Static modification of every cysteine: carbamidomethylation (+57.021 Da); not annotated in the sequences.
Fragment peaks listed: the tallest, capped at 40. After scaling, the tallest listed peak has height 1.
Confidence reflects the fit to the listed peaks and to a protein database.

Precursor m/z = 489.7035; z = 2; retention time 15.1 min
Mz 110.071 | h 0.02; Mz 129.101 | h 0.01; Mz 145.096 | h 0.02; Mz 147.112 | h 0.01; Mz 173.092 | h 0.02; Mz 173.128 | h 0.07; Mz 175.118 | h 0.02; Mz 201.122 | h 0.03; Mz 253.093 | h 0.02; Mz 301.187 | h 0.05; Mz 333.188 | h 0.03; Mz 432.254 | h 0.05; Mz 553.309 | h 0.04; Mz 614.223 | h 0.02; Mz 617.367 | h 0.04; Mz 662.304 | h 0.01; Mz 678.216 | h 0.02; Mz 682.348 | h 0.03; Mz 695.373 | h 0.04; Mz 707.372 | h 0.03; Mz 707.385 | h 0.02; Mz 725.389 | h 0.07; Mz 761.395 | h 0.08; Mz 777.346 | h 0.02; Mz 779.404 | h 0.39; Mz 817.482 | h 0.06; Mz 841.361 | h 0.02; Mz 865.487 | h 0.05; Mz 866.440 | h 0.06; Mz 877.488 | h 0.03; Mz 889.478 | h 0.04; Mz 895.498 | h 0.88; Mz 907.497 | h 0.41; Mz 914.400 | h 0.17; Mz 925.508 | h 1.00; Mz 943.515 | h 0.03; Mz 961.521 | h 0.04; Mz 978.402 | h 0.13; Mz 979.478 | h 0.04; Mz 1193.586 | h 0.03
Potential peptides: {"HDM(ox)YDGPK": "highly likely"}
Modified residues: oxidation on M3 | Calculated monoisotopic mass: 977.3913 Da | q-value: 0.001 | Source protein: LD24793p (Ref1, Q9V3E7) | Protein's organism: Drosophila melanogaster | Neutral mass: 977.392 Da | Residues whose order the peaks leave open: H1-D2, M3-D5, G6-P7
Explained peaks:
110.071	imm H
129.101	y(1)-H2O+
147.112	y(1)+
253.093	b(2)+
301.187	y(3)+
614.223	b(5)-CH4SO+
678.216	b(5)+
777.346	y(7)-CH4SO+
978.402	precursor+

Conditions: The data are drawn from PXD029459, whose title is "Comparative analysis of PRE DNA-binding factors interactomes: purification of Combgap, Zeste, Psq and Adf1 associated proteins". Sample from Drosophila melanogaster. Experimental condition: strain: S2 cells; material: nuclear extract; extract: immunoprecipitation eluate. Protease used: trypsin. Acquisition instrument: Orbitrap Fusion Lumos.